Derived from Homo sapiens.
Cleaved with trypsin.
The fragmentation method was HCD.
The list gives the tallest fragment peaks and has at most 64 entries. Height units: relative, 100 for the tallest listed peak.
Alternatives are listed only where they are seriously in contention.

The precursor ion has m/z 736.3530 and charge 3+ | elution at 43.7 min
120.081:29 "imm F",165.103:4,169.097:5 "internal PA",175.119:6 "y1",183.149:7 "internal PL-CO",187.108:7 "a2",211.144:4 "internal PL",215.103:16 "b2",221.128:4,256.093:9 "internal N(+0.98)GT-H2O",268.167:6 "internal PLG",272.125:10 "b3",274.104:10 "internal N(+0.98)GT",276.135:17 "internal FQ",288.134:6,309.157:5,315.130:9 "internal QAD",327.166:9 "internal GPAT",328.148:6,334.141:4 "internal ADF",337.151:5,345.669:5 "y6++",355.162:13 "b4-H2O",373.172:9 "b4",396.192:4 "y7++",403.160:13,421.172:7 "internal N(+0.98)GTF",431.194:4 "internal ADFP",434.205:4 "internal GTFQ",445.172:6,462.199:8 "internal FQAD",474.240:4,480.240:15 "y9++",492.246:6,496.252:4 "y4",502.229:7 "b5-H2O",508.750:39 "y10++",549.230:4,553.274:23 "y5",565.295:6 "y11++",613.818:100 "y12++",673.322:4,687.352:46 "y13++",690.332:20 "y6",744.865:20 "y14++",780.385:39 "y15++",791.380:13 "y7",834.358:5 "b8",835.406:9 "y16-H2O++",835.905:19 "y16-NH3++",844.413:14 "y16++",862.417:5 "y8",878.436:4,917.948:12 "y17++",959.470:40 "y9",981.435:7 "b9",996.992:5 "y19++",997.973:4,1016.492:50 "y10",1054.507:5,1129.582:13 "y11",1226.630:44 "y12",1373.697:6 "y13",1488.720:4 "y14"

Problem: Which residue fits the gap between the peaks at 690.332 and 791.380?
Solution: Gap: 101.048 | Match: threonine (T) | Residue mass: 101.048

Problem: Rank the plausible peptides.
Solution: VN(+0.98)GTFQADFPLGPATHGGTYR
P(correct): 99%

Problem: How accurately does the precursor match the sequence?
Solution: Theory gives m/z 736.3554; the error is then -3.2 ppm.

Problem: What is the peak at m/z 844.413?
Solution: The peak at m/z 844.413 belongs to y16++, i.e. the last 16 residues (QADFPLGPATHGGTYR), charge 2+.